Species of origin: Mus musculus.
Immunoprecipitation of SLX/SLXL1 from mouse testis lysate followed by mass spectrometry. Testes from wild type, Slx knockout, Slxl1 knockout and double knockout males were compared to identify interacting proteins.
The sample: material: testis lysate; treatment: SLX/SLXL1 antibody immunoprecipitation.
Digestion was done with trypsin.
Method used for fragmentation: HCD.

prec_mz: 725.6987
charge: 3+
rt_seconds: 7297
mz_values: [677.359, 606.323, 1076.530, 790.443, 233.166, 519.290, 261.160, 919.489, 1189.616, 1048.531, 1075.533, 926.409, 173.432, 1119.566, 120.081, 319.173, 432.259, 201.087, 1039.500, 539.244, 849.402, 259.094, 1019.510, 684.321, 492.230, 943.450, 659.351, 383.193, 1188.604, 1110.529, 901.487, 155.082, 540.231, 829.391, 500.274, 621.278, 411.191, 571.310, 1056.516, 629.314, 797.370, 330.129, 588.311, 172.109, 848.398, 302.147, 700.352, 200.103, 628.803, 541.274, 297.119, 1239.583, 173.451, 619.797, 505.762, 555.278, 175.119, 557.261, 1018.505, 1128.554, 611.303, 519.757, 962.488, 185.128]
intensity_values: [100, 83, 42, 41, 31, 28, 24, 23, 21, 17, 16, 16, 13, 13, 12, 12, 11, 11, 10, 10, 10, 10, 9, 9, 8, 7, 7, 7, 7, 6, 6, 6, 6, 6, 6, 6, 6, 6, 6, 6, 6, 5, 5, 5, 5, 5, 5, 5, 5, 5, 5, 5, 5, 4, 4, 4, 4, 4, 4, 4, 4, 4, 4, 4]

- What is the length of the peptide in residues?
  20 residues long.

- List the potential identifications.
    QADLEKEELAEELASSLSGR | confident

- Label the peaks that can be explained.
  a2 (172.109); y1 (175.119); internal LA (185.128); b2 (200.103); internal AE (201.087); internal EE (259.094); b3-H2O (297.119); y3-NH3 (302.147); y3 (319.173); internal AEE (330.129); b4-NH3 (411.191); y4 (432.259); internal LEKE (500.274); y5 (519.290); b9-H2O^2+ (519.757); b5-H2O (539.244); b5-NH3 (540.231); b10-H2O^2+ (555.278); b5 (557.261); y6-H2O (588.311); y6 (606.323); b11-H2O^2+ (619.797); b11^2+ (628.803); y7-H2O (659.351); y7 (677.359); b12-H2O^2+ (684.321); y8 (790.443); b7-NH3 (797.370); y9-H2O (901.487); y9 (919.489); b8-NH3 (926.409); b8 (943.450); b9-NH3 (1039.500); y10 (1048.531); b9 (1056.516); b10-NH3 (1110.529); y11 (1119.566); b11-NH3 (1239.583)

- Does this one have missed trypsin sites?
  Yes: after K6 (1 in all).

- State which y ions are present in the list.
  y1, y3, y4, y5, y6, y7, y8, y9, y10 and y11.

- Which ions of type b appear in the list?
  b2, b5, b8, b9 and b11.

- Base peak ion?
  mz=677.359; ion=y7; description=the last 7 residues (ASSLSGR), charge 1+